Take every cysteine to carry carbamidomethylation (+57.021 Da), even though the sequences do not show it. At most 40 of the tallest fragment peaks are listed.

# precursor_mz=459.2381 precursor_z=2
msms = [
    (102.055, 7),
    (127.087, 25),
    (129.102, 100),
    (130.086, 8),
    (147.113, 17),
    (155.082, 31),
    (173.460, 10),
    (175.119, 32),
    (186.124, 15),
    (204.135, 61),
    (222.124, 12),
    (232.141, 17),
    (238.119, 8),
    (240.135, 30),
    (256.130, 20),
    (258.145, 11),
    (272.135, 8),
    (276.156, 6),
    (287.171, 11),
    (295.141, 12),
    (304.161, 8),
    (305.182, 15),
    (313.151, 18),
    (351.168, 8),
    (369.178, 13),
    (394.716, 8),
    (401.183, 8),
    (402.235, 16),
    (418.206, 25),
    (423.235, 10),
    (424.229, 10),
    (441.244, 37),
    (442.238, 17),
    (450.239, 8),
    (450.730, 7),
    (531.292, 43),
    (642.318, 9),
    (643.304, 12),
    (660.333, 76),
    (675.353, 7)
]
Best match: EKELNER
Confidence in the match: secure
Alternatives: none in contention
Modified residues: none
Chemical formula: C37H64N12O15
Explained intensity: 37%
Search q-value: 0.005
Protein: Phenylalanine--tRNA ligase alpha subunit (pheS, Q8RHB4)
Organism: Fusobacterium nucleatum
Precursor neutral mass: 916.462 Da
Residues the ladder does not order: none
Ions assigned: y1 175.119, y2 304.161, y3 418.206, y4 531.292, y5 660.333, y6^2+ 394.716, b2 258.145, y3-17 401.183, y5-18 642.318, y5-17 643.304, b2-18 240.135, b3-18 369.178, a1 102.055, precursor-18^2+ 450.239, precursor-17^2+ 450.730

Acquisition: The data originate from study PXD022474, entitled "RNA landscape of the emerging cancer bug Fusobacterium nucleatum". The sample was prepared from Fusobacterium nucleatum subsp. nucleatum ATCC 23726. The study maps the RNA landscape of Fusobacterium nucleatum and tests the regulatory sRNA FoxI by proteomics. Total protein or outer membrane fractions were analysed from bacteria carrying an empty vector, a FoxI overexpression plasmid, or a plasmid expressing the mutant FoxI-3C, with a gel region of interest analysed. Recorded for this sample: strain: ATCC 23726. The protein sample was treated with trypsin for digestion. The instrument was Orbitrap Fusion, and the fragmentation method was HCD.